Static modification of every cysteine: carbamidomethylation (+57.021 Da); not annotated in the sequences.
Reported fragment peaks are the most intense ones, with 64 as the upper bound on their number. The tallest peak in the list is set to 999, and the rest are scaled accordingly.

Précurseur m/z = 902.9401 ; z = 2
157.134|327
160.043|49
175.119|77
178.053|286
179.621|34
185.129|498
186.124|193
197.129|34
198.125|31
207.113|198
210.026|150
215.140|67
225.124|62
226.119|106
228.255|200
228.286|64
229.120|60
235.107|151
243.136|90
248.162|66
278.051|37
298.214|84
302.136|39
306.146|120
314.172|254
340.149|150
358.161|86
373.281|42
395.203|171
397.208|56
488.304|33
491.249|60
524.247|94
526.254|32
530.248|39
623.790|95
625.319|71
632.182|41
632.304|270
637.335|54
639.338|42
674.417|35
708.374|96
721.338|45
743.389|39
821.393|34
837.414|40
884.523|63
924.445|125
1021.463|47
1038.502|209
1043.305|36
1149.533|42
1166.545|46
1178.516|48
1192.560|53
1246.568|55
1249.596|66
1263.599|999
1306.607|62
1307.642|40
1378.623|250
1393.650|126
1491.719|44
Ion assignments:
y1 175.119
y3 395.203
y4 524.247
y5 637.335
y6 708.374
y7 837.414
y8 924.445
y10 1166.545
y11 1263.599
y11^2 632.304
y12 1378.623
y13 1491.719
b2 185.129
b3 314.172
b6 639.338
y9-17 1021.463
y10-17 1149.533
y11-17 1246.568
y11-17^2 623.790
b13-17 1393.650
a2 157.134
internal PQ-28 198.125
internal LE-28 215.140
internal LE-18 225.124
internal PQ 226.119
internal LD 229.120
internal LE 243.136
internal ELD-18 340.149
internal ELD 358.161
Assignment: ALELDPQNSEALEGYR
How sure: 99%
Chemical formula: C77H121N21O29
Calculated mass: 1803.8639 Da
Mass error: +1.0 ppm
Explained intensity: 61%
Bonds covered: 12 of 15
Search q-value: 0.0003
Observed mass: 1803.866 Da

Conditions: Organism: Temnothorax nylanderi. Proteolytic enzyme: trypsin. Measured on Q Exactive HF (HCD).